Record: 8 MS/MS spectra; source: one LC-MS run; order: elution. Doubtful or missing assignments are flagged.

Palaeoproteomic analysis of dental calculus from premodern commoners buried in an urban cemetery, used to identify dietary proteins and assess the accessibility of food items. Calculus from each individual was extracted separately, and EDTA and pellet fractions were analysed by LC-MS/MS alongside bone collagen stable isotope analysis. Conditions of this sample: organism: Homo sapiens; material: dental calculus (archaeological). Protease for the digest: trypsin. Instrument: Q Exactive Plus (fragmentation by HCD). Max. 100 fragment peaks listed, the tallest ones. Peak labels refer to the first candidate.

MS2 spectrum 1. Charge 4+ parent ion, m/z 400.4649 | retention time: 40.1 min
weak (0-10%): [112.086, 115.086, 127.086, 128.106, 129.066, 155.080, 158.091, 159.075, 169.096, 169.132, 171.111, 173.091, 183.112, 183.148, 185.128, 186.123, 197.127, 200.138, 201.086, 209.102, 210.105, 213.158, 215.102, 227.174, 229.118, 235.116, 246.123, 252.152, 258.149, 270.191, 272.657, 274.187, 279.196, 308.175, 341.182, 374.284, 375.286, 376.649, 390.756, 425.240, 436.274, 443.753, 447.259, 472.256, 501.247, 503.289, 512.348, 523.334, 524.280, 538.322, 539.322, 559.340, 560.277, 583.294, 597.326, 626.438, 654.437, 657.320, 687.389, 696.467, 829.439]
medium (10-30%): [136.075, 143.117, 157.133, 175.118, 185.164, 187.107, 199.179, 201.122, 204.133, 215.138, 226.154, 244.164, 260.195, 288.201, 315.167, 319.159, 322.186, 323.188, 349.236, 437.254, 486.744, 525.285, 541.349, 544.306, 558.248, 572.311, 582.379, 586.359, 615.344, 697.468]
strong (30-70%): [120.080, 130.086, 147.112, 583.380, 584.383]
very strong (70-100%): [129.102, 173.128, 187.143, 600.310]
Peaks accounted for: y1 147.11 | y2 244.16 | b3²⁺ 158.09 | b9²⁺ 486.74 | b10²⁺ 560.28 | y1-H2O 129.10 | y1-NH3 130.09 | y2-H2O 226.15 | immonium R-NH3 112.09 | immonium F 120.08
Likeliest peptide: RGTADSRIN[+0.9840]FVHPK (65%)

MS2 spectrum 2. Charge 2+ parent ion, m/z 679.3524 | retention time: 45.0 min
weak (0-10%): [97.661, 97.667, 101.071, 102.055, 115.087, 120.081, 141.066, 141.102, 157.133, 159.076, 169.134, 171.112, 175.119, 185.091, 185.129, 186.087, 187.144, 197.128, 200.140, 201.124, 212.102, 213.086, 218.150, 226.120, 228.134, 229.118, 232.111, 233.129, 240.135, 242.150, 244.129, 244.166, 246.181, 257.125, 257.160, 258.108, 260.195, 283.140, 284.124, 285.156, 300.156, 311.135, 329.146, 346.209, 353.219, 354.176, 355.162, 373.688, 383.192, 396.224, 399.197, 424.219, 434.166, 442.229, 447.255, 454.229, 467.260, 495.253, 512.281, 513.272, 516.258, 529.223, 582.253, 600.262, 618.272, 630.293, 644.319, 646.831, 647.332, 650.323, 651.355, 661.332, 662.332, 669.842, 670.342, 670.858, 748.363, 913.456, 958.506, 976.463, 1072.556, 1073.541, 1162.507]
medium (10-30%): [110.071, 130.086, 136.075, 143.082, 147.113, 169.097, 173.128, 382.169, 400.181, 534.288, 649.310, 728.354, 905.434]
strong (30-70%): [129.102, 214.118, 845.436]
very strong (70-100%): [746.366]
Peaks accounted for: y1 147.11 | y2 218.15 | y4 346.21 | y5 447.26 | y6 534.29 | y7 649.31 | y8 746.37 | y8²⁺ 373.69 | y9 845.44 | y11 1073.54 | b2 143.08 | b3 214.12 | b4 285.16 | b5 400.18 | b6 513.27 | y1-H2O 129.10 | y1-NH3 130.09 | y2-H2O 200.14 | y2-NH3 201.12 | y8-H2O 728.35 | b5-H2O 382.17 | b6-H2O 495.25 | a2 115.09 | a4 257.16 | parent-H2O²⁺ 670.34 | int. TG-H2O 141.07 | int. TG 159.08 | int. VP-CO 169.13 | int. PN[+0.9840]-CO 185.09 | int. VP 197.13 | int. PN[+0.9840] 213.09 | int. N[+0.9840]I 229.12 | int. AAN[+0.9840] 258.11 | int. AN[+0.9840]I 300.16 | int. AAAN[+0.9840] 329.15 | int. PN[+0.9840]STGA 529.22
Likeliest peptide: AAAAN[+0.9840]IVPN[+0.9840]STGAAK (98%)
Mods: deamidation on N5 and deamidation on N9
Precursor error: +1.3 ppm

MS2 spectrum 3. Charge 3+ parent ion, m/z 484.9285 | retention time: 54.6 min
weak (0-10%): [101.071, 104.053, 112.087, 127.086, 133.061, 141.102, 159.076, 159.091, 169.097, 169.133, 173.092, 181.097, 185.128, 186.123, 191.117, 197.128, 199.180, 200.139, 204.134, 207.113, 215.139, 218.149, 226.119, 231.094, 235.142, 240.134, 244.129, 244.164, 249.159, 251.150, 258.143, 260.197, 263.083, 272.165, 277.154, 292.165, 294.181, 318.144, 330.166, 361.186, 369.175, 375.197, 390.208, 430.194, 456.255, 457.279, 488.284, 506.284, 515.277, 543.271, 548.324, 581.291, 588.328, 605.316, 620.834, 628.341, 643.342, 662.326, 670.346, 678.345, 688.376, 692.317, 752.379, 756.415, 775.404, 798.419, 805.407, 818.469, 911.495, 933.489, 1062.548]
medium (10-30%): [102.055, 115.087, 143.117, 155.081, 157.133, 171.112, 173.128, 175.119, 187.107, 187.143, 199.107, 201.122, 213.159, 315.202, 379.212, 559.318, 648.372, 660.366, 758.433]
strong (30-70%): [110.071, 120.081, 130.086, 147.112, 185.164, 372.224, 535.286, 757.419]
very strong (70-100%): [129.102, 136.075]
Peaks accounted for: y1 147.11 | y2 218.15 | y3 315.20 | y4 372.22 | y5 535.29 | y6 648.37 | y8 818.47 | y10 1062.55 | b6 692.32 | b7 805.41 | y1-H2O 129.10 | y1-NH3 130.09 | y2-H2O 200.14 | y2-NH3 201.12 | a2 235.14 | int. GPA 226.12 | int. YGP 318.14 | int. KEN[+0.9840]G 430.19 | immonium E 102.06 | immonium Y 136.08
Likeliest peptide: VYKEN[+0.9840]GILYGPAK (95%)
Mods: deamidation on N5
Precursor error: -1.6 ppm

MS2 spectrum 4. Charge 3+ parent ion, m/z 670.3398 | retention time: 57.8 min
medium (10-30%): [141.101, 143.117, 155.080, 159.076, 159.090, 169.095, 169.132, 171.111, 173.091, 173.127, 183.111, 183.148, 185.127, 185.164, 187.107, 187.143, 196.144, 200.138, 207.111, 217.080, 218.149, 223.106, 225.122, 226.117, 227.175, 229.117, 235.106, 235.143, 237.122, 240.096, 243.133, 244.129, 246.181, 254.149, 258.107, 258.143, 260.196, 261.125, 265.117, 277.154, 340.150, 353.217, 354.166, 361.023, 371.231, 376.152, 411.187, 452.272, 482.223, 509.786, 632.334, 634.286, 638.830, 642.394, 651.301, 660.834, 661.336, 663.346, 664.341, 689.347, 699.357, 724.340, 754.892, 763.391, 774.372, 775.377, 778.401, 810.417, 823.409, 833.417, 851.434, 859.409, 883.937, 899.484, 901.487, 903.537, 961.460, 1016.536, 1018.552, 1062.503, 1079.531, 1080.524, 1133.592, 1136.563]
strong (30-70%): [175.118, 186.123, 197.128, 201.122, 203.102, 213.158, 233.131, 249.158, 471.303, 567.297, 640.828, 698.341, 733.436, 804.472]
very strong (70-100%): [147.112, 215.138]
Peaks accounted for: y1 147.11 | y7 733.44 | y8 804.47 | y9 903.54 | y9²⁺ 452.27 | y10 1018.55 | y10²⁺ 509.79 | y11 1133.59 | y11²⁺ 567.30 | y12²⁺ 640.83 | y13²⁺ 698.34 | y14²⁺ 754.89 | b2 243.13 | y13-H2O²⁺ 689.35 | y15-NH3²⁺ 810.42 | b2-H2O 225.12 | b3-H2O 354.17 | b4-H2O 482.22 | a2 215.14 | parent-NH3³⁺ 664.34
Likeliest peptide: ELEQIDFDDVAGSGRTKK as its M+1 isotope (99%)
Mods: none

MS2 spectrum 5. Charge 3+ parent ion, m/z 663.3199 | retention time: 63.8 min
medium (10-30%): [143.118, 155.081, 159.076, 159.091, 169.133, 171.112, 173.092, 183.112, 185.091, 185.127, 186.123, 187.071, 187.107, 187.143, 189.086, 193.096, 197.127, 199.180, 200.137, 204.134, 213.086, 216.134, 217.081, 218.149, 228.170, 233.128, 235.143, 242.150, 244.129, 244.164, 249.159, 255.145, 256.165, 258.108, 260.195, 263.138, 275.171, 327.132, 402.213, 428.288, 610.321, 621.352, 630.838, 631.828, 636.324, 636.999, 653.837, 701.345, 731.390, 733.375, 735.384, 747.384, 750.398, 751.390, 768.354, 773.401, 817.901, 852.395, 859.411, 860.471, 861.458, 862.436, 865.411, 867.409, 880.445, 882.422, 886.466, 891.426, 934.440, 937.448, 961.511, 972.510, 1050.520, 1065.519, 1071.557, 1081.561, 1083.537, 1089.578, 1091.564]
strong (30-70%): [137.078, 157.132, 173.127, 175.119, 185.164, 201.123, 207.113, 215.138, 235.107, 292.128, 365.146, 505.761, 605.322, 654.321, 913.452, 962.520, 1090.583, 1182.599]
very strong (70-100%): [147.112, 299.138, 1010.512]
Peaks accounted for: y1 147.11 | y6 621.35 | y7 750.40 | y8 913.45 | y9 1010.51 | y9²⁺ 505.76 | y10 1081.56 | y11 1182.60 | y14²⁺ 773.40 | b2 327.13 | y7-NH3 733.38 | a2 299.14 | int. YNS 365.15
Likeliest peptide: YYNSYITAPYETSASKK as its M+2 isotope (60%); or YYN[+0.9840]SYITAPYETSASKK as its M+1 isotope (35%)
A deamidated peptide is hard to tell from a heavier isotope of the unmodified one.

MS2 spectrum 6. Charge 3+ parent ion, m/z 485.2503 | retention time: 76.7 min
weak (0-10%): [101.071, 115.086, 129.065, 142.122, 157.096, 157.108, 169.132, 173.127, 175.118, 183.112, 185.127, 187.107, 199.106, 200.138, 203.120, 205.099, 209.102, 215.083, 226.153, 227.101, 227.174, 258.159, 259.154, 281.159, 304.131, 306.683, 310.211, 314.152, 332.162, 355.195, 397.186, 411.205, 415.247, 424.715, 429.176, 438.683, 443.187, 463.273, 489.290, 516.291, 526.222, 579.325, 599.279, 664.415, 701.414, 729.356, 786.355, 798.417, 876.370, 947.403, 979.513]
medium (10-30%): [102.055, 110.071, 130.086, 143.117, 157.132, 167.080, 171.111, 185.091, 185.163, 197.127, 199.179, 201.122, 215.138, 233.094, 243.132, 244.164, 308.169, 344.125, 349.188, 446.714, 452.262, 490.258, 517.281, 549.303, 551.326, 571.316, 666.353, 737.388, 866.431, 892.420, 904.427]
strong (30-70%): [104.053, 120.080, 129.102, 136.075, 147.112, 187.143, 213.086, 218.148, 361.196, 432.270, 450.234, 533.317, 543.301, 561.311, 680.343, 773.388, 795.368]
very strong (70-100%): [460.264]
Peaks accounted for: y1 147.11 | y2 218.15 | y3 349.19 | y4 450.23 | y5 549.30 | y6 680.34 | y7 795.37 | y8 892.42 | y8²⁺ 446.71 | b3 361.20 | b4 460.26 | b5 561.31 | b5²⁺ 281.16 | b7 773.39 | b8 904.43 | y1-H2O 129.10 | y1-NH3 130.09 | y2-H2O 200.14 | y2-NH3 201.12 | y3-NH3 332.16 | b5-H2O 543.30 | a4 432.27 | a5 533.32 | int. GV 157.10 | int. TP-CO 171.11 | int. PD-CO 185.09 | int. TP 199.11 | int. TM-CO 205.10 | int. PD 213.09 | int. TM-H2O 215.08 | int. TM 233.09 | int. TMA 304.13 | int. PDM 344.13 | int. GVTP 355.20 | immonium M 104.05 | immonium F 120.08
Likeliest peptide: RFGVTPDMVTMAK as its M+1 isotope (99%)
Mods: none

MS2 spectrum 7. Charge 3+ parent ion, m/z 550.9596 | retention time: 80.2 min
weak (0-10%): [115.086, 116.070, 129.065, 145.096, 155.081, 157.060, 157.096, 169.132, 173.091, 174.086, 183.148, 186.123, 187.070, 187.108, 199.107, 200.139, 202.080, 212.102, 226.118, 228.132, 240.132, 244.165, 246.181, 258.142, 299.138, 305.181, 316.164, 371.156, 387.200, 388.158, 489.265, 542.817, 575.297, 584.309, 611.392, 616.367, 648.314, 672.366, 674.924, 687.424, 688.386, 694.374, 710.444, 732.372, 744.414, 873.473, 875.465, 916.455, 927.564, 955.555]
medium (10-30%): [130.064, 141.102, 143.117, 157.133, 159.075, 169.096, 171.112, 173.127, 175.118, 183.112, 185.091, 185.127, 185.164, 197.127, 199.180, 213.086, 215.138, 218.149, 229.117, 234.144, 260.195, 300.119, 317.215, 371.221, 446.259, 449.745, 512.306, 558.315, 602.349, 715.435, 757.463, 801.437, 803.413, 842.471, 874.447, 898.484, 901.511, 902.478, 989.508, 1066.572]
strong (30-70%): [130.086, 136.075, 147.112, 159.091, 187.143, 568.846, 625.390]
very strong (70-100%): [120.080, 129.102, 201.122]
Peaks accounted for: y1 175.12 | y4 558.32 | y6 744.41 | y7 801.44 | y8 898.48 | y8²⁺ 449.75 | y10 1066.57 | b2 215.14 | b2-H2O 197.13 | a2 187.14 | immonium F 120.08
Likeliest peptide: TLPN[+0.9840]SAPAPGSVFHVR (55%); or TLPNSAPAPGSVFHVR as its M+1 isotope (15%)
A deamidated peptide is hard to tell from a heavier isotope of the unmodified one.

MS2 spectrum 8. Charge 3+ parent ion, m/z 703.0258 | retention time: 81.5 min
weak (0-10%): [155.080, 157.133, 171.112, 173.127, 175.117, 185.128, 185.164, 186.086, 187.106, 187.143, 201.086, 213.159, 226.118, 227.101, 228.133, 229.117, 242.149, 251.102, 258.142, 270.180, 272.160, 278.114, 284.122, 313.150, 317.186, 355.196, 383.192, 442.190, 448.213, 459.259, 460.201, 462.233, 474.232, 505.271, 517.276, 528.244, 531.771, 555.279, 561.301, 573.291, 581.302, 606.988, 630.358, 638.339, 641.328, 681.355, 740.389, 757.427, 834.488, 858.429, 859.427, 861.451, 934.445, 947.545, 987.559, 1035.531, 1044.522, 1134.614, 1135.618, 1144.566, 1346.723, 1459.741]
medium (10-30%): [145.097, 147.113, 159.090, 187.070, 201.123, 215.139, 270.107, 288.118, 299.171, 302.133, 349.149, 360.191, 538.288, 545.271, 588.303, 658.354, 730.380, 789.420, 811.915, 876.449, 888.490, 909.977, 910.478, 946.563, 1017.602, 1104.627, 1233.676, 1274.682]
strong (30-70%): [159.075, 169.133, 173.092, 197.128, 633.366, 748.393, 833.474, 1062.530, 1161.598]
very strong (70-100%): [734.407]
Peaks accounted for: y1 147.11 | y5 633.37 | y5²⁺ 317.19 | y6 748.39 | y7 876.45 | y8 1062.53 | y8²⁺ 531.77 | y9 1161.60 | y9²⁺ 581.30 | y10 1274.68 | y12²⁺ 730.38 | y13²⁺ 811.92 | y14²⁺ 861.45 | y15²⁺ 909.98 | y15³⁺ 606.99 | b2 159.08 | b3 288.12 | y2-NH3 258.14 | y7-NH3 859.43 | y9-NH3 1144.57 | b3-H2O 270.11 | int. GEP 284.12 | int. NAI 299.17 | int. YNA 349.15 | int. PVY 360.19 | int. GEPV 383.19 | int. YNAI 462.23 | int. PVYN 474.23 | int. PVYNA 545.27 | int. PVYNAI 658.35 | immonium W 159.09 | y15²⁺ isotope 910.48
Likeliest peptide: TGEPVYNAIVWQDTRTQK as its M+1 isotope (99%)
Mods: none